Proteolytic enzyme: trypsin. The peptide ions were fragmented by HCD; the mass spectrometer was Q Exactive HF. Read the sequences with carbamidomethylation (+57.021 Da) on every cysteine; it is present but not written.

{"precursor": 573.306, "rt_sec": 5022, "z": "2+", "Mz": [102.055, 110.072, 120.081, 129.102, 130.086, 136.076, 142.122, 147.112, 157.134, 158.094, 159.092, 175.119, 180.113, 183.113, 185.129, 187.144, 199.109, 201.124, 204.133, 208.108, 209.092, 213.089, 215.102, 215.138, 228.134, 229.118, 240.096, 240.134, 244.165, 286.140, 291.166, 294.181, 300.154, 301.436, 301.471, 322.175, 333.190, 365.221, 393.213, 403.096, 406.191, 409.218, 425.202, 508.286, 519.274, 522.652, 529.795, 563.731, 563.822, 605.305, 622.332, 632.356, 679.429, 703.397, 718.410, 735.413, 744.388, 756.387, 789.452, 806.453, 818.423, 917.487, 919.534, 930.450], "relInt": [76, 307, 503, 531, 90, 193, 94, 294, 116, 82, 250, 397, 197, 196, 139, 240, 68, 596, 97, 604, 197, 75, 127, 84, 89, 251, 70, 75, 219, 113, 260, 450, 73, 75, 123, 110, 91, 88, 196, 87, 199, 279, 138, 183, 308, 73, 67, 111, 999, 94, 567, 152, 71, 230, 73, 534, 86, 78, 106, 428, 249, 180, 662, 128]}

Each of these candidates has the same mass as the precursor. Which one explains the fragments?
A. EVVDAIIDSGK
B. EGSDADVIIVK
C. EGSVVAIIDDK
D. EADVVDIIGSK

Option A. Matched ions (b and y): 10 for A, 1 for B, 1 for C and 3 for D.

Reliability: near certain
Peaks accounted for: a(1) (102.055), y(1)-H2O (129.102), y(1)-NH3 (130.086), y(1) (147.112), a(2) (201.124), y(2) (204.133), b(2) (229.118), internal VDA (286.140), y(3) (291.166), internal DAI (300.154), y(4) (406.191), b(4)-H2O (425.202), y(5) (519.274), y(6) (632.356), y(7) (703.397), y(8) (818.423), y(9) (917.487)
Likely also present: QPLALNVAYR [z=2] - y(1) (175.119), y(3) (409.218), y(4) (508.286), y(5) (622.332), y(6) (735.413), y(7) (806.453), y(8) (919.534)